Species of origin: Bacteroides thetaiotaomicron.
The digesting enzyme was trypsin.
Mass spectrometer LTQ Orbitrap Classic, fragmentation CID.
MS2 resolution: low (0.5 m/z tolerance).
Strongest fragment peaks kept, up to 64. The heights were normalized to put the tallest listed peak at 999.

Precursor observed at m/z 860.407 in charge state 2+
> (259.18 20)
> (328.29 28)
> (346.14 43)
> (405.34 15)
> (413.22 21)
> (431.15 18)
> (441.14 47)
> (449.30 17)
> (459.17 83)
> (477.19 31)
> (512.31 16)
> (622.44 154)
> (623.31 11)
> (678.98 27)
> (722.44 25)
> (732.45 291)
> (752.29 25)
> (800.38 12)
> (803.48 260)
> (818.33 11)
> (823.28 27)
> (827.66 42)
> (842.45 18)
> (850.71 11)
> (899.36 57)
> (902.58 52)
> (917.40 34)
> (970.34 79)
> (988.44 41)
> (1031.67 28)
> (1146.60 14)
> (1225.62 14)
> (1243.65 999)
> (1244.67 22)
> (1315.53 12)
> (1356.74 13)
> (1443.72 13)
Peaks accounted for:
405.34 y_3 +TER
732.45 y_6 +PTE
803.48 y_7 +A
902.58 y_8 +V
1031.67 y_9 +E
1243.65 y_11 +PD
622.44 y_11++
678.98 y_12++ +I
722.44 y_13++ +S
477.19 b_4
818.33 b_7 +PDE
917.40 b_8 +V
988.44 b_9 +A
1225.62 y_11-H2O
259.18 b_2-H2O
346.14 b_3-H2O
459.17 b_4-H2O
800.38 b_7-H2O
899.36 b_8-H2O
970.34 b_9-H2O
1244.67 y_11 isotope
Candidates, best first:
1. EFSIPDEVAPTETER 99%
Mods: none
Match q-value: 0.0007
Precursor neutral mass: 1718.799 Da
Order taken from the database: E1-F2, P5-D6, P10-E12, T13-R15